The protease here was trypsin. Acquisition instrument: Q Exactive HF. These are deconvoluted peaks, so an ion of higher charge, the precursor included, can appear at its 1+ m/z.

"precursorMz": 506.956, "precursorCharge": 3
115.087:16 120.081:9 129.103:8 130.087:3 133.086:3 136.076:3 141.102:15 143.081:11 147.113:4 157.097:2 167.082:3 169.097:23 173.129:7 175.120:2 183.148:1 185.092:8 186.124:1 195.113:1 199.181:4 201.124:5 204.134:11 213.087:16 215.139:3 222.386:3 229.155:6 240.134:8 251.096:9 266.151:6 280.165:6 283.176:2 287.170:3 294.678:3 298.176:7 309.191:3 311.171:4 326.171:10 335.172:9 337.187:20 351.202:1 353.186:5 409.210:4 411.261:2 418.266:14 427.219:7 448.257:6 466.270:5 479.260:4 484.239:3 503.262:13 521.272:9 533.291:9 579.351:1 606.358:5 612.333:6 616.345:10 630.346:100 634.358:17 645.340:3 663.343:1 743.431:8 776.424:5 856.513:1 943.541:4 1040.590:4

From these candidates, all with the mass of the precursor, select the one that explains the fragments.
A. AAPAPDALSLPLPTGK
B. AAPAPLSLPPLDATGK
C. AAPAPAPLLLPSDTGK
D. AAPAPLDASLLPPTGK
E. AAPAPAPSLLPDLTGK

Answer: E
Matched b and y ions by option: 5 for A, 5 for B, 8 for C, 5 for D and 15 for E.

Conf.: near certain
Labelled peaks: 115.087 (a2), 129.103 (y1-H2O), 130.087 (y1-NH3), 141.102 (int. AP-CO), 143.081 (b2), 147.113 (y1), 157.097 (int. PS-CO), 167.082 (int. PS-H2O), 169.097 (int. AP), 185.092 (int. PS), 186.124 (y2-H2O), 201.124 (y4-NH3^2+), 204.134 (y2), 213.087 (int. PD), 215.139 (int. LT), 240.134 (b3), 266.151 (int. PAP), 280.165 (int. PSL-H2O), 283.176 (a4), 287.170 (y3-H2O), 298.176 (int. PSL), 311.171 (b4), 326.171 (int. LPD), 337.187 (int. APAP), 411.261 (int. PSLL), 418.266 (y4), 427.219 (int. PDLT), 479.260 (b6), 484.239 (int. PDLTG), 521.272 (int. PAPAPS), 533.291 (y5), 579.351 (int. PAPSLL), 612.333 (y6-H2O), 630.346 (y6), 645.340 (b8-H2O), 663.343 (b8), 743.431 (y7), 776.424 (b9), 856.513 (y8), 943.541 (y9), 1040.590 (y10)